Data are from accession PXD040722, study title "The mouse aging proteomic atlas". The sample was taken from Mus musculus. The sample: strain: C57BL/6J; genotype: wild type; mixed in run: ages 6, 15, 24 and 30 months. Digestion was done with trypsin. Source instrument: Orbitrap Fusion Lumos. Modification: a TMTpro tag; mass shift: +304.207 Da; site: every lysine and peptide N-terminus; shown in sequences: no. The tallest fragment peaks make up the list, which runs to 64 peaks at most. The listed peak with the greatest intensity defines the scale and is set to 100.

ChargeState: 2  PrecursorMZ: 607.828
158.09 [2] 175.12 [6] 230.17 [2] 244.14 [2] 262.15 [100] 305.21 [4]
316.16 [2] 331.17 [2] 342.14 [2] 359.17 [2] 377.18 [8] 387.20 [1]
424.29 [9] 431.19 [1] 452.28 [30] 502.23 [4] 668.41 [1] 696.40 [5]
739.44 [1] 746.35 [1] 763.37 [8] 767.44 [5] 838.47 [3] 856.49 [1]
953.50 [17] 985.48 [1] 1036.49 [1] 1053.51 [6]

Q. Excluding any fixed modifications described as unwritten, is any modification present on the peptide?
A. Yes, this peptide has deamidation on N6.

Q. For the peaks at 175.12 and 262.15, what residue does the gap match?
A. Spacing 87.03 -> serine (S), residue mass 87.03.

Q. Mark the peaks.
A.
y1 +R	175.12
y2 +S	262.15
y3 +N(deam)	377.18
y7	763.37
b1 +F	452.28
b3 +PF	696.40
b4 +A	767.44
b5 +A	838.47
b6 +N(deam)	953.50
y1-NH3	158.09
y2-H2O	244.14
y3-H2O	359.17
y4-NH3	431.19
y5-NH3	502.23
y7-NH3	746.35
a1	424.29
a3	668.41
a4	739.44
PFA internal	316.16
PFAA internal	387.20
whole tag	305.21

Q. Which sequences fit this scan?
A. FPFAAN(deam)SR, 99%

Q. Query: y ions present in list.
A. y1, y2, y3 and y7.

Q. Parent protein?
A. Dihydrolipoyl dehydrogenase, mitochondrial (Dld, O08749), residues 421 to 428.

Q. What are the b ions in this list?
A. b1, b3, b4, b5 and b6.

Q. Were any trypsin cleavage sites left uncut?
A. Missed sites: 0.